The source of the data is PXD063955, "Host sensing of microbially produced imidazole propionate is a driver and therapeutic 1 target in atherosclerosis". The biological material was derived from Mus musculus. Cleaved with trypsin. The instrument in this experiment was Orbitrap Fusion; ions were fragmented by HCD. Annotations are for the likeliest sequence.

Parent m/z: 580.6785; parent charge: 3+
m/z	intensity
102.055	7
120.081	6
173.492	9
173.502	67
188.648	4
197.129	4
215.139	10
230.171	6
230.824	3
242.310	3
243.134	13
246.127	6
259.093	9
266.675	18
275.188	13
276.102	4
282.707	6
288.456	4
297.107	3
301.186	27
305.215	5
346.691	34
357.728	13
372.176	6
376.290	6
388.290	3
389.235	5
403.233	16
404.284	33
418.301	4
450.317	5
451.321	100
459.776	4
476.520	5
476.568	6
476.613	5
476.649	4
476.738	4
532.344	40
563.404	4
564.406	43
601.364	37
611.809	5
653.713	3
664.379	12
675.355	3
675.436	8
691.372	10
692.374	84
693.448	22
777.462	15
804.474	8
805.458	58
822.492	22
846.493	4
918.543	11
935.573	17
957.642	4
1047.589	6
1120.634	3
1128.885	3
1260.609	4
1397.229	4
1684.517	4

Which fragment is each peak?
102.055 -> Imm-E, 215.139 -> LE-CO internal, 243.134 -> LE internal, 259.093 -> EE internal, 282.707 -> y2++, 305.215 -> intact tag, 372.176 -> LEE internal, 376.290 -> a1, 403.233 -> y4-NH3++, 404.284 -> b1, 451.321 -> y1, 459.776 -> y5-NH3++, 532.344 -> b2, 564.406 -> y2, 664.379 -> a3, 675.436 -> y3-H2O, 692.374 -> b3, 693.448 -> y3, 777.462 -> a4, 804.474 -> y4-H2O, 805.458 -> b4, 822.492 -> y4, 918.543 -> b5, 935.573 -> y5, 1047.589 -> b6

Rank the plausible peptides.
1. (+304.21)-VQC(+57.02)ILEELK(+304.21) [0.99]

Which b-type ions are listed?
b1, b2, b3, b4, b5 and b6.

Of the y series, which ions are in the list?
y1, y2, y3, y4 and y5.